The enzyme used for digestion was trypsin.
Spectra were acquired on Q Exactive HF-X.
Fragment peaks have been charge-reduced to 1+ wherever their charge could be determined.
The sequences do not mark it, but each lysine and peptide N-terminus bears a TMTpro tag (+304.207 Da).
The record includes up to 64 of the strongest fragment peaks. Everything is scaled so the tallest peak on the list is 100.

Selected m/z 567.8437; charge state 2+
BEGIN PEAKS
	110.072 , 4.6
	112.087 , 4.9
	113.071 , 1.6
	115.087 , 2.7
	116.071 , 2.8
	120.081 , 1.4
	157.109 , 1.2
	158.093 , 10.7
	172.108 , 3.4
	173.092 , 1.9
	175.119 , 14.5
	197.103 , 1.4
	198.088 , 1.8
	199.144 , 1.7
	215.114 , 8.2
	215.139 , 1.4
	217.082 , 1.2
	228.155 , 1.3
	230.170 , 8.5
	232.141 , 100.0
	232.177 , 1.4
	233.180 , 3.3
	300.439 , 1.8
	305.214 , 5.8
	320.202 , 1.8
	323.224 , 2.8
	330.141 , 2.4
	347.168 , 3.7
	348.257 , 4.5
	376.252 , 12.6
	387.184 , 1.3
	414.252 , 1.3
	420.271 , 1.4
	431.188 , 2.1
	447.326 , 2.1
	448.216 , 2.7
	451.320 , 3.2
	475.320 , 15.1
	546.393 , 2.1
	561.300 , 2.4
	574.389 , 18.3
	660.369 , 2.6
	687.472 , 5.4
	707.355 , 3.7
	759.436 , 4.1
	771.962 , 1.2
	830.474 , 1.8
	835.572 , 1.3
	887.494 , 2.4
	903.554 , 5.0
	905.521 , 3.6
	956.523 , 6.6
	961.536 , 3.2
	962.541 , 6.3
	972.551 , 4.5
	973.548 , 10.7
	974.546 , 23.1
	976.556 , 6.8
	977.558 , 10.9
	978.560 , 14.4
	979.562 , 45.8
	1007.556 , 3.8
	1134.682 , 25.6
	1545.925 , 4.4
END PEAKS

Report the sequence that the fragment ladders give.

The uncharged mass of the precursor at m/z 567.8437 (2+) is 1133.673 Da.

y series, read from the C-terminus, starting from water plus a proton (19.018):
y1 175.119: +156.101 = R
y2 232.141: +57.022 = G
y3 347.168: +115.027 = D
y4 448.216: +101.048 = T
y5 561.300: +113.084 = L/I
y6 660.369: +99.069 = V
y7 759.436: +99.067 = V
MH+ exceeds the last y ion by 375.24, corresponding to A with the terminal +304.21

Start at 1.007 (a proton) and follow the b series from the N-terminus:
b1 376.252: +375.245 = A with the terminal +304.21
b2 475.320: +99.068 = V
b3 574.389: +99.069 = V
b4 687.472: +113.083 = L/I
b6 903.554: +216.082 = a gap (could be C + L/I, or D + T, or E + S, in either order)
The whole peptide (MH+ - H2O) lies 213.12 above the last b ion, matching a gap (could be G + R, or N + V, in either order)

So the match is AVVITDGR, and its mass works out to 1133.673 Da. These steps cannot tell L from I.

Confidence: near certain
Assigned peaks:
  175.119 y1
  232.141 y2
  347.168 y3
  448.216 y4
  561.300 y5
  660.369 y6
  759.436 y7
  376.252 b1
  475.320 b2
  574.389 b3
  687.472 b4
  903.554 b6
  157.109 y1-H2O
  158.093 y1-NH3
  215.114 y2-NH3
  330.141 y3-NH3
  431.188 y4-NH3
  348.257 a1
  447.326 a2
  546.393 a3
  1134.682 parent
  199.144 int VV
  215.139 int IT
  217.082 int TD
  112.087 imm R-NH3
  305.214 whole tag